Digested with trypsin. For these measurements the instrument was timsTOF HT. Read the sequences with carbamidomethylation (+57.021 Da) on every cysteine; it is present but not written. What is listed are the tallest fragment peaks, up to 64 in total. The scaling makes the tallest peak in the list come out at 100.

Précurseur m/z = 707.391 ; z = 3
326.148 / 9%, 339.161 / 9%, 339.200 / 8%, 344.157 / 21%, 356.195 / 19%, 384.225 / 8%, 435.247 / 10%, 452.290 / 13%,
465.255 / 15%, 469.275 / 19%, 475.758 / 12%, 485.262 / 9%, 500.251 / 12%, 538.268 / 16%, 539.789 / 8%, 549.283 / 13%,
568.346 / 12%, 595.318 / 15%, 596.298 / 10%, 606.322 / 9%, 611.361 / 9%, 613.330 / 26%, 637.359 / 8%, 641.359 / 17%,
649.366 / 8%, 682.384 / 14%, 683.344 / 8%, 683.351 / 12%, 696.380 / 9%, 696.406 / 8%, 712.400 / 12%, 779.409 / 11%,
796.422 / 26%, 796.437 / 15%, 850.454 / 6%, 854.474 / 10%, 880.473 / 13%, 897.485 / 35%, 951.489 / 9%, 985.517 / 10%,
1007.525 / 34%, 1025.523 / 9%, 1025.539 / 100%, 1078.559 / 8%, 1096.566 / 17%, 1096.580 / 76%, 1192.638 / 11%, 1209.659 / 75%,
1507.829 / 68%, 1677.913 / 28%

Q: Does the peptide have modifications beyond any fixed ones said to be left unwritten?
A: Nope.

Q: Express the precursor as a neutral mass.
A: With 1.00728 as the proton mass, (m/z − 1.00728) × 3 = 2119.151 Da.

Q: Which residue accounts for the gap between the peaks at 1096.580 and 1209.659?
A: A gap of 113.079 fits leucine or isoleucine (L/I), residue mass 113.084.

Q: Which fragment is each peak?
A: 344.157: y3 +NPN, 500.251: y5 +GV, 613.330: y6 +I, 712.400: y7 +V, 356.195: b3 +QNI, 683.344: b6 +QAQ, 796.437: b7 +L, 897.485: b8 +T, 1025.539: b10 +AG, 1096.580: b11 +A, 1209.659: b12 +I, 1507.829: b15 +AQV, 1677.913: b17 +IG, 326.148: y3-H2O, 596.298: y6-NH3, 339.161: b3-NH3, 538.268: b5-NH3, 779.409: b7-NH3, 951.489: b9-NH3, 1007.525: b10-H2O, 1078.559: b11-H2O, 1192.638: b12-NH3, 384.225: int(AIAQ)

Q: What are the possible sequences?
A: QNIQAQLTAGAIAQVIGVNPN
Assignment confidence: secure, 99%

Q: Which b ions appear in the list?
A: b3, b6, b7, b8, b10, b11, b12, b15 and b17.

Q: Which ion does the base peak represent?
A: At m/z 1025.539 the ion is b10, which denotes the first 10 residues (QNIQAQLTAG), charge 1+.